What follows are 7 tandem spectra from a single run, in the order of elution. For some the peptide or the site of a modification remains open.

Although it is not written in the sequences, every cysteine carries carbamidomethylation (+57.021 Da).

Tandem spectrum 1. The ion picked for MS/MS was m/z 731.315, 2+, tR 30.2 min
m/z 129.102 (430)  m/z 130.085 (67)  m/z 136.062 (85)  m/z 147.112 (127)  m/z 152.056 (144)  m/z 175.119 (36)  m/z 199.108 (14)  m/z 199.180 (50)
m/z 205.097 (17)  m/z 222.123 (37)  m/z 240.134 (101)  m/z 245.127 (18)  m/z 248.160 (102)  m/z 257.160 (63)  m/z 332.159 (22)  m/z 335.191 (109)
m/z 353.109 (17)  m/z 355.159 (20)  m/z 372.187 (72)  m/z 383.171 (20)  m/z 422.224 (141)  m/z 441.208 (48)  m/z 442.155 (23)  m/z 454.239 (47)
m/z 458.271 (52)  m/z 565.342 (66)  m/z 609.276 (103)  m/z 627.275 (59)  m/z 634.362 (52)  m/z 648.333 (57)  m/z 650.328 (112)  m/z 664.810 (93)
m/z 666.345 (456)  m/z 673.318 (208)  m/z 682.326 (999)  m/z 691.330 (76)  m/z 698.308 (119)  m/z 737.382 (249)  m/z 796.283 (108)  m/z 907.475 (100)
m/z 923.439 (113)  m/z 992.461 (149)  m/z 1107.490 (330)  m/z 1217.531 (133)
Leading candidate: KQDS[+79.9663]GEAPFSSTK
Confidence in the match: firm, 99%
Assigned peaks:
147.112: y1
248.160: y2
335.191: y3
422.224: y4
666.345: y6
737.382: y7
923.439: y9
257.160: b2
372.187: b3
796.283: b7
129.102: y1-H2O
130.085: y1-NH3
648.333: y6-H2O
992.461: y10-H3PO4
1107.490: y11-H3PO4
240.134: b2-NH3
355.159: b3-NH3
441.208: b4-H3PO4
627.275: b6-H3PO4
698.308: b7-H3PO4
1217.531: b12-H3PO4
609.276: b12-H3PO4++
682.326: precursor-H3PO4++
245.127: internal-PF
332.159: internal-PFS

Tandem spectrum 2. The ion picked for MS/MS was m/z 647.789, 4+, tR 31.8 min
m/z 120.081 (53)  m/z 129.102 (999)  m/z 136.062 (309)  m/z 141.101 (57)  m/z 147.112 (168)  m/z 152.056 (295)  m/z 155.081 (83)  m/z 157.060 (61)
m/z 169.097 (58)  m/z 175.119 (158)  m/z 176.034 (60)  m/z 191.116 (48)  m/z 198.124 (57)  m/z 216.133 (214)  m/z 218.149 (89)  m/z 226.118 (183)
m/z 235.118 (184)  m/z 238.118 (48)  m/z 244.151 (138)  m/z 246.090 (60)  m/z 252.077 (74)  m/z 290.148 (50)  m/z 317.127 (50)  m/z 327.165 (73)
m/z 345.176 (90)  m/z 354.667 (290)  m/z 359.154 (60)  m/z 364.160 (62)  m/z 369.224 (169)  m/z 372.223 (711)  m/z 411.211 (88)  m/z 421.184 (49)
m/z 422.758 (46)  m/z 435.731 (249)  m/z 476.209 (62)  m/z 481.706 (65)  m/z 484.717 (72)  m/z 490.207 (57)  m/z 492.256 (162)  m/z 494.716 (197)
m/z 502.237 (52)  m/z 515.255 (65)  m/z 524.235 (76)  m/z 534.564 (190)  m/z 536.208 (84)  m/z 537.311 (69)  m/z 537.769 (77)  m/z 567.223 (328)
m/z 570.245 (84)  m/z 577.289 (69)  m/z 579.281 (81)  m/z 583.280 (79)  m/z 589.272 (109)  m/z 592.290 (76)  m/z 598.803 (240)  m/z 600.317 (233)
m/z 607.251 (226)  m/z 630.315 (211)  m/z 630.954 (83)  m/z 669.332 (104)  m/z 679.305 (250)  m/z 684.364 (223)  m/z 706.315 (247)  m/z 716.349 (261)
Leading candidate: SKEPHELVGSS[+79.9663]PHREAS[+79.9663]PMPGAK
Confidence in the match: good, 85%
Competing matches: SKEPHELVGS[+79.9663]SPHREAS[+79.9663]PMPGAK [speculative, 15%]
Same sequence; the site is what is uncertain.
Assigned peaks (best match):
147.112: y1
218.149: y2
372.223: y4
600.317: y6
679.305: y12++
216.133: b2
345.176: b3
579.281: b5
290.148: b5++
354.667: b6++
411.211: b7++
129.102: y1-H2O
669.332: y7-H3PO4
630.315: y12-H3PO4++
198.124: b2-H2O
327.165: b3-H2O
226.118: internal-PGA
364.160: internal-EPH
492.256: internal-KEPH

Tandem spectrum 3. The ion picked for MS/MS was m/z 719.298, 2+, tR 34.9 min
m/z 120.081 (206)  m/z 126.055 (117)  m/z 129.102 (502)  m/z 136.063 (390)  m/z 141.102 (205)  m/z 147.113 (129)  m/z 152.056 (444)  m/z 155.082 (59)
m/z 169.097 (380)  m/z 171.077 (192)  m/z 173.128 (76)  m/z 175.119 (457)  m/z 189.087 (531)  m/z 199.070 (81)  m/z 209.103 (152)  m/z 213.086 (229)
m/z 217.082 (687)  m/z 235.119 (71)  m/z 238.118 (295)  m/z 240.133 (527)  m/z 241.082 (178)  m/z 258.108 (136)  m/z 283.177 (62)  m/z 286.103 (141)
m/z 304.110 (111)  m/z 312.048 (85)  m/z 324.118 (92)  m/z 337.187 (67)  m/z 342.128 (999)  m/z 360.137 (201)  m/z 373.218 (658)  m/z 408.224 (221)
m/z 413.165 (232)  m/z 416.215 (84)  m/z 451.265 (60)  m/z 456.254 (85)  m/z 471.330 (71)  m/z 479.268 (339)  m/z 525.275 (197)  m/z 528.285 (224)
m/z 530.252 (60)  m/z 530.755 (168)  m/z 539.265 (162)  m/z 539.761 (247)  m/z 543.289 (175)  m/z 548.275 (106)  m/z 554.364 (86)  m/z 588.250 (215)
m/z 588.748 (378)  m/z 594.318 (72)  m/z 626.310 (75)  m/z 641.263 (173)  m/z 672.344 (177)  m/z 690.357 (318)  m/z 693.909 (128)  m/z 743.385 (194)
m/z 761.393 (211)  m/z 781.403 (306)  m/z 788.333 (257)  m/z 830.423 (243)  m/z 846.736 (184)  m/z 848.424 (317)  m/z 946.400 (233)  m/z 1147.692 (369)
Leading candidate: SESSTSAFST[+79.9663]PTR
Confidence in the match: good, 95%
Assigned peaks:
175.119: y1
373.218: y3
641.263: y5
788.333: y6
946.400: y8
217.082: b2
304.110: b3
456.254: y4-H3PO4
543.289: y5-H3PO4
690.357: y6-H3PO4
761.393: y7-H3PO4
848.424: y8-H3PO4
199.070: b2-H2O
286.103: b3-H2O
189.087: a2
120.081: F immonium

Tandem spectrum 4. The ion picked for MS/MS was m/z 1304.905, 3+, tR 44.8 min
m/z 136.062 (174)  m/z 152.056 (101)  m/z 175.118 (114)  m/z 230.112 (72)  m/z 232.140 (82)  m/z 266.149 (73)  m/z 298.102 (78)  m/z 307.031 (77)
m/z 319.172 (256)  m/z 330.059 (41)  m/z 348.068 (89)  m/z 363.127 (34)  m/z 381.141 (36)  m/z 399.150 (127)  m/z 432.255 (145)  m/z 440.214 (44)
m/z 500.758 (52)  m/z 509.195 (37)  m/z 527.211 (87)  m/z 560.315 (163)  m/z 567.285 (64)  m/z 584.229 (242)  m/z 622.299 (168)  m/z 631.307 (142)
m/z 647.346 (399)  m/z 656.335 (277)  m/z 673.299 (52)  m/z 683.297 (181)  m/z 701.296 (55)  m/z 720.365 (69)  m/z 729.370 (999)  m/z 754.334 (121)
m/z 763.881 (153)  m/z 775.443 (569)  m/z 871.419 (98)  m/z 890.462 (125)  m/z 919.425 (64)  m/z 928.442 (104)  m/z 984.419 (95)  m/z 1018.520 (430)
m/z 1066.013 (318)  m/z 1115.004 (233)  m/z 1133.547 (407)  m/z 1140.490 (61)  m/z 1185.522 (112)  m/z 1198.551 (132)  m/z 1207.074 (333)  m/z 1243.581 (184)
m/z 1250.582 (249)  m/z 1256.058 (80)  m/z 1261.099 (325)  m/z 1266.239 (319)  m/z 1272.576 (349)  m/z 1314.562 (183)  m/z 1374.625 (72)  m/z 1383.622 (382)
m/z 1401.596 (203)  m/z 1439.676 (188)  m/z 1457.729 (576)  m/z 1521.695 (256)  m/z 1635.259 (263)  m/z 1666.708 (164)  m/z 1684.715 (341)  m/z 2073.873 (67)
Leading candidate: EGETQGVAFEHESPADFQNSQS[+79.9663]PVQDQDKSQLSGR
Confidence in the match: good, 95%
Assigned peaks:
175.118: y1
232.140: y2
319.172: y3
432.255: y4
560.315: y5
647.346: y6
775.443: y7
890.462: y8
1018.520: y9
1133.547: y10
567.285: y10++
631.307: y11++
1457.729: y13
729.370: y13++
1115.004: y19++
919.425: b9
1185.522: b11
1314.562: b12
1401.596: b13
701.296: b13++
1684.715: b16
2073.873: b19
500.758: y9-H2O++
1243.581: y11-H2O
622.299: y11-H2O++
720.365: y13-H2O++
763.881: y14-H3PO4++
871.419: y16-H3PO4++
928.442: y17-H3PO4++
1066.013: y19-H3PO4++
298.102: b3-H2O
399.150: b4-H2O
527.211: b5-H2O
584.229: b6-H2O
683.297: b7-H2O
754.334: b8-H2O
1666.708: b16-H2O
230.112: internal-TQ
440.214: internal-PVQD

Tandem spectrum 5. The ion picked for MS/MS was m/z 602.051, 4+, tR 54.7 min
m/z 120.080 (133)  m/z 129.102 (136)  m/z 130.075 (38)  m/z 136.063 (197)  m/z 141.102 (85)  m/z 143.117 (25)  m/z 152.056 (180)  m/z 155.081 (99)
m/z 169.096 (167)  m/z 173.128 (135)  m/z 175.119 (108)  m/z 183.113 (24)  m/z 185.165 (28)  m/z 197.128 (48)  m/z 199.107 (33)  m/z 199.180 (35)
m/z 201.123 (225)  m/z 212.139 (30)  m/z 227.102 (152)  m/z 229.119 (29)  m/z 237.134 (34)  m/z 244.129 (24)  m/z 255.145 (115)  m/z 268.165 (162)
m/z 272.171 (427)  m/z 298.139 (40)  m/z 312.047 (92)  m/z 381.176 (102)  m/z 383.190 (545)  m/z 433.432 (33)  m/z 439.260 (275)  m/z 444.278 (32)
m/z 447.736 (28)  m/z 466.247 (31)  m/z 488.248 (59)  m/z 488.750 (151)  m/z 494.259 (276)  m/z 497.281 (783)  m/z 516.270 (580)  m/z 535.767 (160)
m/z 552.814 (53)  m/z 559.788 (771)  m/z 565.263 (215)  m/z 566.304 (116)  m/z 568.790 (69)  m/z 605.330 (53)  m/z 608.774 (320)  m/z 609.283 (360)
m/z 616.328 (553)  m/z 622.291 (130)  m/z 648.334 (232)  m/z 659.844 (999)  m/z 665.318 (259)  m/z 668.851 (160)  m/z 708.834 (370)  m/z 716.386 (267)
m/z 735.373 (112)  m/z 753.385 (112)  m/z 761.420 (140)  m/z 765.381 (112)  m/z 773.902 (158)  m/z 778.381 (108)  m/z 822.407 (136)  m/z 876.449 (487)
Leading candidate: APVPEPGLDLSLSPRPDS[+79.9663]PQPR
Confidence in the match: firm, 99%
Assigned peaks:
175.119: y1
272.171: y2
497.281: y4
565.263: y9++
608.774: y10++
665.318: y11++
708.834: y12++
765.381: y13++
169.096: b2
268.165: b3
494.259: b5
648.334: b7
761.420: b8
876.449: b9
255.145: y2-NH3
566.304: y5-H3PO4
778.381: y7-H3PO4
516.270: y9-H3PO4++
559.788: y10-H3PO4++
616.328: y11-H3PO4++
659.844: y12-H3PO4++
716.386: y13-H3PO4++
773.902: y14-H3PO4++
141.102: a2
155.081: internal-PG
173.128: internal-LS-CO
183.113: internal-LS-H2O
197.128: internal-PV
199.107: internal-PE-CO
201.123: internal-LS
227.102: internal-PE
229.119: internal-LD
381.176: internal-PEPG
383.190: internal-PGLD
609.283: internal-PEPGLD

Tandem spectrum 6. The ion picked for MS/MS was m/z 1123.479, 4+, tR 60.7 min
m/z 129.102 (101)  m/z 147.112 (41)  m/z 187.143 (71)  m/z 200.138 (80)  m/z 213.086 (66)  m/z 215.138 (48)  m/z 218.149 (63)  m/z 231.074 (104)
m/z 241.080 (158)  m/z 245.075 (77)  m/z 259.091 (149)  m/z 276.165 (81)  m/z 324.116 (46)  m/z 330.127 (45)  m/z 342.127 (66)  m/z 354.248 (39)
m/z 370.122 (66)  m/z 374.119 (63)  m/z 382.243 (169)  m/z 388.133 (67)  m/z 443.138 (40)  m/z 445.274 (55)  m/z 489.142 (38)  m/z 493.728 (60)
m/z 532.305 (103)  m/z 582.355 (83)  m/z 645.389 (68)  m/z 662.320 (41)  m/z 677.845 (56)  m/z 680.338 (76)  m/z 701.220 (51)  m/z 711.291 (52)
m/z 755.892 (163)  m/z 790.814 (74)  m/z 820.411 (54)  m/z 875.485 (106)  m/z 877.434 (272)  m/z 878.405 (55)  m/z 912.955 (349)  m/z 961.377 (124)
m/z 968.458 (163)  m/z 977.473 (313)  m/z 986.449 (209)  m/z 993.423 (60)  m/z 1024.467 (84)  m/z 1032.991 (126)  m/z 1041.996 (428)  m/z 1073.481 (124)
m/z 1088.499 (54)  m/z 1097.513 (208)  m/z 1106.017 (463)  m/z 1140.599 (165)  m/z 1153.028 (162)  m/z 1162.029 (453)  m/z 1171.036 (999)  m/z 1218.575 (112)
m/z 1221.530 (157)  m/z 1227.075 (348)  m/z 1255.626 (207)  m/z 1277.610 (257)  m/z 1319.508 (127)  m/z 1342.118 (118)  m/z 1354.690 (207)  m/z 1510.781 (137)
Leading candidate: KAS[+79.9663]ISLT[+79.9663]DDEVDDEEETIEEEEANEGVVDHQTELSNLAK
Confidence in the match: fair, 65%
Competing matches: KASIS[+79.9663]LT[+79.9663]DDEVDDEEETIEEEEANEGVVDHQTELSNLAK [speculative, 20%]; KAS[+79.9663]IS[+79.9663]LTDDEVDDEEETIEEEEANEGVVDHQTELSNLAK [speculative, 10%]
Same sequence; the site is what is uncertain.
Assigned peaks (best match):
147.112: y1
218.149: y2
445.274: y4
532.305: y5
645.389: y6
875.485: y8
1140.599: y10
1255.626: y11
1354.690: y12
677.845: y12++
1510.781: y14
755.892: y14++
820.411: y15++
877.434: y16++
912.955: y17++
977.473: y18++
1041.996: y19++
1171.036: y21++
200.138: b2
680.338: b6
1319.508: b11
129.102: y1-H2O
1032.991: y19-H2O++
1097.513: y20-H2O++
1162.029: y21-H2O++
1218.575: y22-H2O++
382.243: b4-H3PO4
582.355: b6-H3PO4
662.320: b6-H2O
878.405: b8-H3PO4
993.423: b9-H3PO4
1221.530: b11-H3PO4
790.814: b14-H3PO4++
187.143: internal-TI-CO
215.138: internal-TI
241.080: internal-EE-H2O
245.075: internal-DE
259.091: internal-EE
330.127: internal-VDD
370.122: internal-EEE-H2O
374.119: internal-DEE
388.133: internal-EEE
489.142: internal-DDEE

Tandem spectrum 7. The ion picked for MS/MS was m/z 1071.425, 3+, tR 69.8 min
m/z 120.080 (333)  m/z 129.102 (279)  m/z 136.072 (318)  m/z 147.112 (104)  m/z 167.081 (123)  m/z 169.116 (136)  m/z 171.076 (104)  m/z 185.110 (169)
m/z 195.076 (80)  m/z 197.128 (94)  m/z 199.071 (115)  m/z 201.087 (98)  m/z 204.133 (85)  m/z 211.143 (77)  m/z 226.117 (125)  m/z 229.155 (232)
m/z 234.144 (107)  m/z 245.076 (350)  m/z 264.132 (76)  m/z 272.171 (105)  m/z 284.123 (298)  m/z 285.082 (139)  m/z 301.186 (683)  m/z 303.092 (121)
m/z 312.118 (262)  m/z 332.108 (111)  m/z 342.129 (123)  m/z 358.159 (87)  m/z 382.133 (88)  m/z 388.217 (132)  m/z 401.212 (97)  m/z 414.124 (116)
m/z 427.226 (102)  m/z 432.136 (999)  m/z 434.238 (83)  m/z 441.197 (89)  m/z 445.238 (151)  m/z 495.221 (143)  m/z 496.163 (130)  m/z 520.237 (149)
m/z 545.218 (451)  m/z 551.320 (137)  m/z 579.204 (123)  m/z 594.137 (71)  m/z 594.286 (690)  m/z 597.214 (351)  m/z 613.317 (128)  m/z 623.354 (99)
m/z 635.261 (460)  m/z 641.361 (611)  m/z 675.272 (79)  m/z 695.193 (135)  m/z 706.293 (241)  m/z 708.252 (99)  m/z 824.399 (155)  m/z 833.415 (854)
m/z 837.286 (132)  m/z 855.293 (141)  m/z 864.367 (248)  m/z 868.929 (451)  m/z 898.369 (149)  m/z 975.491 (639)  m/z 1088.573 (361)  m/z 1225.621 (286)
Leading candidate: [+42.0106]-AS[+79.9663]ES[+79.9663]DTEEFYDAPEDVHLGGGYPVGSPGK
Confidence in the match: speculative, 35%
Competing matches: [+42.0106]-ASES[+79.9663]DT[+79.9663]EEFYDAPEDVHLGGGYPVGSPGK [speculative, 35%]; [+42.0106]-AS[+79.9663]ESDT[+79.9663]EEFYDAPEDVHLGGGYPVGSPGK [speculative, 10%]; [+42.0106]-ASES[+79.9663]DTEEFY[+79.9663]DAPEDVHLGGGYPVGSPGK [speculative, 10%]
Same sequence; the site is what is uncertain.
Assigned peaks (best match):
147.112: y1
204.133: y2
301.186: y3
388.217: y4
445.238: y5
641.361: y7
975.491: y11
1088.573: y12
1225.621: y13
613.317: y13++
833.415: y17++
868.929: y18++
129.102: y1-H2O
427.226: y5-H2O
623.354: y7-H2O
824.399: y17-H2O++
312.118: b3-H3PO4
594.137: b5-H3PO4
695.193: b6-H3PO4
284.123: internal-DAP
342.129: internal-PED
441.197: internal-PEDV
120.080: F immonium

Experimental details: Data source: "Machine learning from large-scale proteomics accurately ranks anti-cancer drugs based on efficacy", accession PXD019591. Sample organism: Homo sapiens. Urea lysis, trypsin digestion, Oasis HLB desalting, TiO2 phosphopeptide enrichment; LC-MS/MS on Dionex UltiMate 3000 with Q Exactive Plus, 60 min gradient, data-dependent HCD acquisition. Recorded for this sample: material: cancer cell line. The sample was digested using trypsin. Run on Q Exactive Plus.